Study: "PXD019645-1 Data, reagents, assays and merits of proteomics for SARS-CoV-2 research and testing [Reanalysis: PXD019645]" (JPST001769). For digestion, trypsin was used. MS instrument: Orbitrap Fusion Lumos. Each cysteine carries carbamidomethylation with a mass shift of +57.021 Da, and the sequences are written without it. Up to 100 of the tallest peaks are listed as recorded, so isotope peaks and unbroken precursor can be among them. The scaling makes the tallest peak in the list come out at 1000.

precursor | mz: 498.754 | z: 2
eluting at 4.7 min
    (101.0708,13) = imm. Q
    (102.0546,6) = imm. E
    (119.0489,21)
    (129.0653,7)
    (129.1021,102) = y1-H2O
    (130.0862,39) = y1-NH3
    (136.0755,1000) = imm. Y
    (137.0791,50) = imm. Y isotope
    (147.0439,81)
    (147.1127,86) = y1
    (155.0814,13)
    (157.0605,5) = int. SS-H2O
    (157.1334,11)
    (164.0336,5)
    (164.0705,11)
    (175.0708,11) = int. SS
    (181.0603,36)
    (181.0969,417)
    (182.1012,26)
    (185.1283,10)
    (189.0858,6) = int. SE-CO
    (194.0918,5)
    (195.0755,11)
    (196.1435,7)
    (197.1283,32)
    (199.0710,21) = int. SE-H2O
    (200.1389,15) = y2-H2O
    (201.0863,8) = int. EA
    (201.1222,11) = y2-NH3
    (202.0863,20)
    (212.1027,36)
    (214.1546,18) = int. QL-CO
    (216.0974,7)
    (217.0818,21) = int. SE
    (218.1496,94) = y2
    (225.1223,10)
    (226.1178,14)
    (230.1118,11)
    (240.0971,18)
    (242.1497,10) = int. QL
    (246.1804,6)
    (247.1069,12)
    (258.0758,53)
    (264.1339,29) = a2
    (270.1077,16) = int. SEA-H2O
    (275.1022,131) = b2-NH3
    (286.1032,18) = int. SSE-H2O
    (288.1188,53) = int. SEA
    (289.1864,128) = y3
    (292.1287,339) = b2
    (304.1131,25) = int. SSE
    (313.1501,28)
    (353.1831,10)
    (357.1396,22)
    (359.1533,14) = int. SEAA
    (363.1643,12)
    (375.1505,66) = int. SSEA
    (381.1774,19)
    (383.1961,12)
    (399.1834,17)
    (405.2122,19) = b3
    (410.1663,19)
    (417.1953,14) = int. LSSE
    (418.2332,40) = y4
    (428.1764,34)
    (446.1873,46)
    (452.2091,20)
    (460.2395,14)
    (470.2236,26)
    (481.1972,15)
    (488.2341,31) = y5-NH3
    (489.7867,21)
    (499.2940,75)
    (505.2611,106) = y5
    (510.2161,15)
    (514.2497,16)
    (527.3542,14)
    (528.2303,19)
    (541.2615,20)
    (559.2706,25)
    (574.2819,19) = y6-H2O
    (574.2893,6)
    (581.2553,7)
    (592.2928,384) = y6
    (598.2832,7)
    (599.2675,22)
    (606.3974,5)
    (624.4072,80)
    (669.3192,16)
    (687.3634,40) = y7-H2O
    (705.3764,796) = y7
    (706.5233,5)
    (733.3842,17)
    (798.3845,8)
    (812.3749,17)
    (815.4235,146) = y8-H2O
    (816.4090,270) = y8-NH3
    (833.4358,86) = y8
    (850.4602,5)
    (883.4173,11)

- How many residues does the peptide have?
  A total of 9 residues.

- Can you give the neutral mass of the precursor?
  A neutral mass of 995.493 Da follows from (m/z − 1.00728) × 2.

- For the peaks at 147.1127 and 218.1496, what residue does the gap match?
  For a gap of 71.0369, the match is alanine (A), with residue mass 71.0371.

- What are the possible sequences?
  {"YQLSSEAAK": "99%"}

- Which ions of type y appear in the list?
  y1, y2, y3, y4, y5, y6, y7 and y8.

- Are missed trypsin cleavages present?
  None present.

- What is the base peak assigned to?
  m/z 136.0755: imm. Y, the immonium ion of tyrosine.